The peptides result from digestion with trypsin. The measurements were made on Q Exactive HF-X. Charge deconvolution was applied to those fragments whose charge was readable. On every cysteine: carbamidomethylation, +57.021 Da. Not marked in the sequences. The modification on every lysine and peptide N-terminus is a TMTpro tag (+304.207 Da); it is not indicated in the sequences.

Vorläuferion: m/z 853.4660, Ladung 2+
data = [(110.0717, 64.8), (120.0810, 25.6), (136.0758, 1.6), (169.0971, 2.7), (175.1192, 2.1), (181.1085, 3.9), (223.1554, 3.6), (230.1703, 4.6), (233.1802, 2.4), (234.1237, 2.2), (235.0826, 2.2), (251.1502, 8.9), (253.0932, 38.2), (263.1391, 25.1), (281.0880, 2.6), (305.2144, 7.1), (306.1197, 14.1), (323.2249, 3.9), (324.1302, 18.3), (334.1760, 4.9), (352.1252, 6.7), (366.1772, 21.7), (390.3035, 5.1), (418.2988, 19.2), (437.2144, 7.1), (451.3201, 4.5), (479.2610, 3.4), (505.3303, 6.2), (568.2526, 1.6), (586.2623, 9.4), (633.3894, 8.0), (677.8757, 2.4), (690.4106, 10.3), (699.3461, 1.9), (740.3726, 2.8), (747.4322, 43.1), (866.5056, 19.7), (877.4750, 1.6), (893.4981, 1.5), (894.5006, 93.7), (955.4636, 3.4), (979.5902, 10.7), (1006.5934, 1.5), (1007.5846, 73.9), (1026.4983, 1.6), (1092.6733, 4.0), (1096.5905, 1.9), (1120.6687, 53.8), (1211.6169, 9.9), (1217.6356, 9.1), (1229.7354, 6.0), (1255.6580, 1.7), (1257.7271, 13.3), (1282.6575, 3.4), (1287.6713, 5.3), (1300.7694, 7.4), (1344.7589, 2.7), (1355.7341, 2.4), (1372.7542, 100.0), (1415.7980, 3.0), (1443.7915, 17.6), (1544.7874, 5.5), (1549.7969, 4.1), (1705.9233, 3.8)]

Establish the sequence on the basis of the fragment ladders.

Precursor m/z 853.4660 at 2+ works out to 1704.917 Da neutral mass.

y ions, from the C-terminus, starting at water plus a proton (19.018):
y2 263.1391: +244.1213 = possibly F + P, or L/I + M
y3 334.1760: +71.0369 = A
y5 586.2623: +252.0863 = possibly D + H
y6 699.3461: +113.0838 = L/I
The gap from the last y ion to the whole peptide (MH+) is 1006.58, which corresponds to unidentified residues

b series, N-terminal residue first, counted from a proton (1.007):
b1 418.2988: +417.2915 = L/I with the terminal +304.21
b2 505.3303: +87.0315 = S
b3 633.3894: +128.0591 = Q
b4 690.4106: +57.0212 = G
b5 747.4322: +57.0216 = G
b6 894.5006: +147.0684 = F
b7 1007.5846: +113.0840 = L/I
b8 1120.6687: +113.0841 = L/I
b9 1257.7271: +137.0584 = H
b10 1372.7542: +115.0271 = D
b11 1443.7915: +71.0373 = A
Remainder from the last b ion to MH+ minus water: 244.12 = possibly F + P, or L/I + M

Combined: LSQGGFLLHDA[244.1213 Da]. These steps give only the mass of each gap. I and L are not distinguished.

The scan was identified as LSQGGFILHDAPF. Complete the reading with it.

Gap 244.1213 -> PF (244.121)
The peptide's calculated mass is 1704.916 Da.

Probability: 0.99
Assignments: 110.07 -> imm(H) | 120.08 -> imm(F) | 169.10 -> int. AP | 223.16 -> int. LH-CO | 251.15 -> int. LH | 253.09 -> int. HD | 263.14 -> y2 | 305.21 -> whole tag | 324.13 -> int. HDA | 334.18 -> y3 | 366.18 -> int. LHD | 390.30 -> a1 | 418.30 -> b1 | 437.21 -> int. LHDA | 479.26 -> int. ILHD | 505.33 -> b2 | 568.25 -> y5-H2O | 586.26 -> y5 | 633.39 -> b3 | 677.88 -> b10-H2O^2+ | 690.41 -> b4 | 699.35 -> y6 | 747.43 -> b5 | 866.51 -> a6 | 877.48 -> b6-NH3 | 894.50 -> b6 | 979.59 -> a7 | 1007.58 -> b7 | 1092.67 -> a8 | 1120.67 -> b8 | 1229.74 -> a9 | 1257.73 -> b9 | 1344.76 -> a10 | 1355.73 -> b10-NH3 | 1372.75 -> b10 | 1415.80 -> a11 | 1443.79 -> b11 | 1705.92 -> p